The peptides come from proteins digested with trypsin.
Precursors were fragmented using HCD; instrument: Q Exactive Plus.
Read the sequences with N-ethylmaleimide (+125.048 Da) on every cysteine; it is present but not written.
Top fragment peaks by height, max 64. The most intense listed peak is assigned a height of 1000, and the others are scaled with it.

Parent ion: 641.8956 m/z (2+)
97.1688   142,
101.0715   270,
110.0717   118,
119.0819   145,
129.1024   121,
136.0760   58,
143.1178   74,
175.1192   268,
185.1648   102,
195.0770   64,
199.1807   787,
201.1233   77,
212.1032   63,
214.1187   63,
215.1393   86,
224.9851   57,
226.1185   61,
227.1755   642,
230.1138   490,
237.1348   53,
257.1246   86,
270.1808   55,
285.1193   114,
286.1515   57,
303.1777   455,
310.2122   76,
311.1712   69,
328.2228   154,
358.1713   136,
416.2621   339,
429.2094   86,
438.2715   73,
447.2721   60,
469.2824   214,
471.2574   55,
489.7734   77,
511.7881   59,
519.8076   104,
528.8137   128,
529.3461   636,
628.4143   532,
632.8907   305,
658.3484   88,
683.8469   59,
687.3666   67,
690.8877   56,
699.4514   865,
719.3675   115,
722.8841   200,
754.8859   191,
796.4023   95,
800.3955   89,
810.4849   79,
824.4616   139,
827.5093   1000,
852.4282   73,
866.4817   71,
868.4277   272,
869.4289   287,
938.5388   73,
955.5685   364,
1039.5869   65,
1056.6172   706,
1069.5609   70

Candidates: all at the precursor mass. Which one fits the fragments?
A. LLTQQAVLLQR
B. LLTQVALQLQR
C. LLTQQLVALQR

Selected: A, LLTQQAVLLQR. Ion types: b and y; matched: 12 for A, 9 for B and 10 for C.

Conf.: 99%
Labelled peaks: 101.0715 immonium Q, 175.1192 y1, 199.1807 a2, 212.1032 int. TQ-H2O, 215.1393 int. LT, 227.1755 b2, 230.1138 int. TQ, 257.1246 int. QQ, 286.1515 y2-NH3, 303.1777 y2, 310.2122 b3-H2O, 328.2228 b3, 358.1713 int. TQQ, 416.2621 y3, 429.2094 int. TQQA, 438.2715 b4-H2O, 471.2574 int. LTQQ, 519.8076 y9-H2O++, 528.8137 y9++, 529.3461 y4, 628.4143 y5, 632.8907 precursor-H2O++, 699.4514 y6, 810.4849 y7-NH3, 827.5093 y7, 938.5388 y8-NH3, 955.5685 y8, 1039.5869 y9-NH3, 1056.6172 y9